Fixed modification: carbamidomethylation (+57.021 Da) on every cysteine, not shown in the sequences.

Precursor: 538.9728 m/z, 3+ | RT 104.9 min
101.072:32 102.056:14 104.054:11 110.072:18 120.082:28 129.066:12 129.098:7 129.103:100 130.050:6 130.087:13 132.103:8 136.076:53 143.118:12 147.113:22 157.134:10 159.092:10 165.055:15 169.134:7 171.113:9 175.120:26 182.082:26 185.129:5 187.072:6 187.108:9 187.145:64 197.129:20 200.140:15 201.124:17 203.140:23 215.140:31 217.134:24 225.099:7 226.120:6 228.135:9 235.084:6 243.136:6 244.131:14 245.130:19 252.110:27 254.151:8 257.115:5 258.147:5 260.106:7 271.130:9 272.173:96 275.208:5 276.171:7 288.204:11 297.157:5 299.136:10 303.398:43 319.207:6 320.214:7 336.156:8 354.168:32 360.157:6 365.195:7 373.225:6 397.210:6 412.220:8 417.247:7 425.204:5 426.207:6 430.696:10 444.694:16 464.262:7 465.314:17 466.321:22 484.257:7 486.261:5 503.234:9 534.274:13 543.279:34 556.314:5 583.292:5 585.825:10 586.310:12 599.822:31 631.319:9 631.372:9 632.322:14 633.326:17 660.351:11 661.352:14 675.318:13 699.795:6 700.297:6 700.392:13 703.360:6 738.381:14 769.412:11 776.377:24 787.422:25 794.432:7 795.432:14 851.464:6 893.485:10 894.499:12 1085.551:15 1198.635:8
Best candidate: NHIVHVSPSNLITIA
Match probability: 99%
Other possibilities: n/a
Molecular formula: C72H119N21O21
Cleavages seen: 9 of 14
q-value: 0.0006
Organism: Drosophila melanogaster
Neutral mass: 1613.897 Da
Cleavage: one end was not made by the enzyme
Order taken from the database: N1-H2, H5-V6, P8-S9, I12-T13, I14-A15
Assigned peaks:
y2	203.140
b2	252.110
b3	365.195
b4	464.262
b6	700.392
b7	787.422
b9^2	486.261
b10	1085.551
b10^2	543.279
b11	1198.635
b11^2	599.822
y2-18	185.129
b2-17	235.084
b7-18	769.412
b10-18^2	534.274
H immonium	110.072

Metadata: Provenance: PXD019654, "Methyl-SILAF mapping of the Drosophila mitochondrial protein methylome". Organism: Drosophila melanogaster. The sample was digested using trypsin. The data were collected using HCD fragmentation.